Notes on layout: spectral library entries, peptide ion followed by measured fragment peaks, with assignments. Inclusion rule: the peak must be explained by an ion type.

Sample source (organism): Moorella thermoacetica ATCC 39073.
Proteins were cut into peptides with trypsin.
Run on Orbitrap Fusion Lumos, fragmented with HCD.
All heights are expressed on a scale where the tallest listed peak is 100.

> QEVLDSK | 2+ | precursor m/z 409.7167
<peaks>
#1 129.102 / 44 y1-H2O
#2 130.086 / 16 y1-NH3
#3 147.113 / 30 y1
#4 216.135 / 17 y2-H2O
#5 234.145 / 100 y2
#6 240.098 / 28 b2-H2O
#7 241.082 / 14 b2-NH3
#8 339.167 / 22 b3-H2O
#9 349.172 / 40 y3
#10 452.251 / 15 b4-H2O
#11 462.256 / 43 y4
#12 561.325 / 20 y5
#13 567.277 / 38 b5-H2O
</peaks>
Conf.: 99%